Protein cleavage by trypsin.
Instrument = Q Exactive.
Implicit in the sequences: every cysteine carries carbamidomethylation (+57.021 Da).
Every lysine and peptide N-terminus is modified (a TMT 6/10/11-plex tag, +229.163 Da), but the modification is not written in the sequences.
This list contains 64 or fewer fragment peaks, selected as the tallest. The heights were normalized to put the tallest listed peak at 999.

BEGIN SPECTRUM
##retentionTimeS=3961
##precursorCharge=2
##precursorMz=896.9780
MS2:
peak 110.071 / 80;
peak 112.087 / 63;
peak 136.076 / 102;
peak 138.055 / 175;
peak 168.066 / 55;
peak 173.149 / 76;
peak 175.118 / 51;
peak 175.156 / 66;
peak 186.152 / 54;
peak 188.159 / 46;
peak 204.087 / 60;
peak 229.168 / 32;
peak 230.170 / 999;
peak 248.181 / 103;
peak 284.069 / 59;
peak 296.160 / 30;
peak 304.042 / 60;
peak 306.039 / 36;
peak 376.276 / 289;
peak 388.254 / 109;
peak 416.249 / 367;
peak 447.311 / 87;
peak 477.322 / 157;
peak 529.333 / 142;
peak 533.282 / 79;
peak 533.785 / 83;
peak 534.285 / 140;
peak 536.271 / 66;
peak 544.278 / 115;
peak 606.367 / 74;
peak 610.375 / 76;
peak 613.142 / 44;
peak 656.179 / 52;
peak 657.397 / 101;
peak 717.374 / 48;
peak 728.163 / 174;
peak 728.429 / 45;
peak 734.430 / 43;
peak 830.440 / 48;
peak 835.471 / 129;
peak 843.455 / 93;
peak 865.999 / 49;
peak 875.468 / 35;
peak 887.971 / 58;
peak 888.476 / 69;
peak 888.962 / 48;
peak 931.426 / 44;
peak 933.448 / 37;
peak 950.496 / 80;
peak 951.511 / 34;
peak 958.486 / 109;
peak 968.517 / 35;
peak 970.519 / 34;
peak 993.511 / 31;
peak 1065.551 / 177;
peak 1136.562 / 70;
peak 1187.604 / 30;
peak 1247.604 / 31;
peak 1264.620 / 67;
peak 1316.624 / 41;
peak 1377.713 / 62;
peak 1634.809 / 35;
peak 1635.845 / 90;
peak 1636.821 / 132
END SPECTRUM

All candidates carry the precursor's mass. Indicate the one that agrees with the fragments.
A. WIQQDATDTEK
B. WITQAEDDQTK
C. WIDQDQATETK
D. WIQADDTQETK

It's D: WIQADDTQETK.

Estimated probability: 99%
What each peak is: 230.170: tag ion, 376.276: y1+, 388.254: a1+, 416.249: b1+, 477.322: y2+, 529.333: b2+, 606.367: y3+, 657.397: b3+, 728.429: b4+, 734.430: y4+, 835.471: y5+, 843.455: b5+, 887.971: p-H2O++, 888.476: p-H2O++ iso1, 950.496: y6+, 958.486: b6+, 1136.562: y8+, 1247.604: y9-NH3+, 1264.620: y9+, 1316.624: b9+, 1377.713: y10+